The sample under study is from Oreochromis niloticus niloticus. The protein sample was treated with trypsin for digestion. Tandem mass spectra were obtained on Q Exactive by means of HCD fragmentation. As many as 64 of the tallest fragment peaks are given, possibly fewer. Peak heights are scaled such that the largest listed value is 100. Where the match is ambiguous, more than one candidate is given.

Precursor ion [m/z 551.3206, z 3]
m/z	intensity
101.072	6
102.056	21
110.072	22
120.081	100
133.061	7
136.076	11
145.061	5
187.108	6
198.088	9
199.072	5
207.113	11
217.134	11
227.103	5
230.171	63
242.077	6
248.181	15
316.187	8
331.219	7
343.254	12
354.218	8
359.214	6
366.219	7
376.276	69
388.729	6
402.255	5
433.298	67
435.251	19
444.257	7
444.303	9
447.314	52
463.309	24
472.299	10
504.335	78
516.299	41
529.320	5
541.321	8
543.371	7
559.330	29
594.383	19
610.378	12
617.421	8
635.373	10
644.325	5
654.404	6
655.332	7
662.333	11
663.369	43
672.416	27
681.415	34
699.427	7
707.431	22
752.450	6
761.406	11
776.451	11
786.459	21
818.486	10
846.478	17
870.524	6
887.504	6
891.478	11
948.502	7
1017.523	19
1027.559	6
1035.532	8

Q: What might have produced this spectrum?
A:
* (+229.16)-TANFLDGSIAGK(+229.16) (near certain, 99%)

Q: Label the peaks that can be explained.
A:
| m/z | ion |
|---|---|
| 376.28 | y1 |
| 433.30 | y2 |
| 504.34 | y3 |
| 617.42 | y4 |
| 331.22 | b1 |
| 402.26 | b2 |
| 516.30 | b3 |
| 663.37 | b4 |
| 776.45 | b5 |
| 891.48 | b6 |
| 948.50 | b7 |
| 1035.53 | b8 |
| 1017.52 | b8-18 |
| 635.37 | a4 |
| 145.06 | GS internal |
| 120.08 | Imm-F |
| 230.17 | cleaved tag |

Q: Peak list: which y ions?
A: y1, y2, y3 and y4.

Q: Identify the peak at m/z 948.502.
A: Identity of m/z 948.502: b7 - the first 7 residues (TANFLDG), charge 1+.

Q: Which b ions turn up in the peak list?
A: b1, b2, b3, b4, b5, b6, b7 and b8.

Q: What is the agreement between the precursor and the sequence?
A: +3.2 ppm, based on a calculated m/z of 551.3188.